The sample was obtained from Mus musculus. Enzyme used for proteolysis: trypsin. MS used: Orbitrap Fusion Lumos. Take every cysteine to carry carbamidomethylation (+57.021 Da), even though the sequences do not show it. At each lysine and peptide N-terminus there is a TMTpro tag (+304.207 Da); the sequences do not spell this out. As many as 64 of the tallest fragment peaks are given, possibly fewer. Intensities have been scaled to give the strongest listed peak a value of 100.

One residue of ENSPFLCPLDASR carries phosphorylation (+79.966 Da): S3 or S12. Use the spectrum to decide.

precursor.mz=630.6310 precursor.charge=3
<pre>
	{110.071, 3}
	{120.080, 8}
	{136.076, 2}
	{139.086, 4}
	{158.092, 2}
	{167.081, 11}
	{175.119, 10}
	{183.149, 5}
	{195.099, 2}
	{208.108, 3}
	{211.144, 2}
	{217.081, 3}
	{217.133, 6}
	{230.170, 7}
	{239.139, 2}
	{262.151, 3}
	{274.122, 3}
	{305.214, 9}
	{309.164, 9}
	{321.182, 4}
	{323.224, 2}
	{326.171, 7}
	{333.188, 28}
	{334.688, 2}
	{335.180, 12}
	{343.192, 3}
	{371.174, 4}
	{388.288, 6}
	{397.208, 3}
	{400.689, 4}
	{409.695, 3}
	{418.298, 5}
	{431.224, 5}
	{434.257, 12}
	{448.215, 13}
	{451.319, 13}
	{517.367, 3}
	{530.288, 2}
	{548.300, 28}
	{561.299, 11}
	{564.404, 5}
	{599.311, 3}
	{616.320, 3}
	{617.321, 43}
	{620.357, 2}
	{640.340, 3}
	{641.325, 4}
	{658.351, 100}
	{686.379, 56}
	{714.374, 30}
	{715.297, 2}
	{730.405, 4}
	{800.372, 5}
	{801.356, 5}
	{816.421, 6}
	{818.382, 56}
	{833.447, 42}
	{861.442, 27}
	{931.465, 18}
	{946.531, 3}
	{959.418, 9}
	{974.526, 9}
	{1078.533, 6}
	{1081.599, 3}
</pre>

It is on S3, making the peptide ENS(ph)PFLCPLDASR. With the modification on S3 there is a fit to y3 at 333.188, y6 at 658.351 and y7 at 818.382; with it on S12 there is not.

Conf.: 99%
Matched peaks:
658.35  y6
818.38  y7
617.32  b3-H3PO4
714.37  b4-H3PO4
548.30  b2
333.19  y3
861.44  b5-H3PO4
931.47  y8
448.22  y4
434.26  b1
561.30  y5
175.12  y1
305.21  whole tag
974.53  b6-H3PO4
959.42  b5
120.08  imm. F
326.17  int PLD
1078.53  y9
801.36  y7-NH3
183.15  int PL-CO
800.37  y7-H2O
641.33  y6-NH3
400.69  y7-H2O 2+
371.17  int LCP
640.34  y6-H2O
262.15  y2
409.70  y7 2+
397.21  int PLDA
274.12  int LC
715.30  b3
158.09  y1-NH3
530.29  b2-H2O
211.14  int PL